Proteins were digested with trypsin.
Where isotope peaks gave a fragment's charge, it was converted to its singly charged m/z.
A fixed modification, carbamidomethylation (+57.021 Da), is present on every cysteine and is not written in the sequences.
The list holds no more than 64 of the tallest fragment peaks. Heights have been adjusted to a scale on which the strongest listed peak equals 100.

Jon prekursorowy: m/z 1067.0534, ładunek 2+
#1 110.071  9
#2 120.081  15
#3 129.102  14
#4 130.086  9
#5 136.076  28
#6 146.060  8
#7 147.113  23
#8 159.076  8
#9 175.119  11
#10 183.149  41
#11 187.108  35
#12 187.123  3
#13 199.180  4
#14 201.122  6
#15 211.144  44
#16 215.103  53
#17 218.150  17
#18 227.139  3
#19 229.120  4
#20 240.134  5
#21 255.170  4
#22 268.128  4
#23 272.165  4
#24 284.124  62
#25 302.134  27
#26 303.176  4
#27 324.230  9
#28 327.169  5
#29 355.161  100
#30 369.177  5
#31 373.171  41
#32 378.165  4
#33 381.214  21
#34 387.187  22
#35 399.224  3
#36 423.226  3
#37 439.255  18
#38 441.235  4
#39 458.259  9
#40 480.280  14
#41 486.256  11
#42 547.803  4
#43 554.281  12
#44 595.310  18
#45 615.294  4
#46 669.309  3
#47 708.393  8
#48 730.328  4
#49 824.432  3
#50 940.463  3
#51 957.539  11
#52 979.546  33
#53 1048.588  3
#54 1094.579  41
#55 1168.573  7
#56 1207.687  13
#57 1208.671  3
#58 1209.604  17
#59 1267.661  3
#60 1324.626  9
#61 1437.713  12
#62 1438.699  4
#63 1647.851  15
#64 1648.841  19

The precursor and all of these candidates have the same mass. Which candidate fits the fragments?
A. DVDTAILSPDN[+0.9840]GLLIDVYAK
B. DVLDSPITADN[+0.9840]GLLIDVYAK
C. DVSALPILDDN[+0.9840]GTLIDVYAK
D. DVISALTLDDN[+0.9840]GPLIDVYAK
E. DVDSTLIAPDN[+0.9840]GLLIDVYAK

Answer: C
Per candidate, the matched b and y ions number 8 for A, 7 for B, 17 for C, 10 for D and 7 for E.

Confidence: 99%
Peak labels: 147.113 is y1, 218.150 is y2, 381.214 is y3, 480.280 is y4, 595.310 is y5, 708.393 is y6, 979.546 is y9, 1094.579 is y10, 1209.604 is y11, 1324.626 is y12, 1437.713 is y13, 1647.851 is y15, 824.432 is y15^2+, 215.103 is b2, 302.134 is b3, 373.171 is b4, 486.256 is b5, 129.102 is y1-18, 130.086 is y1-17, 201.122 is y2-17, 284.124 is b3-18, 355.161 is b4-18, 187.108 is a2, 458.259 is a5, 159.076 is internal-SA, 183.149 is internal-LP-28, 211.144 is internal-LP, 229.120 is internal-LD, 272.165 is internal-SAL, 324.230 is internal-LPI, 378.165 is internal-DVY, 387.187 is internal-N[+0.9840]GTL, 439.255 is internal-PILD, 554.281 is internal-PILDD, 669.309 is internal-PILDDN[+0.9840], 136.076 is Y immonium, 1438.699 is y13 13C, 1648.841 is y15 13C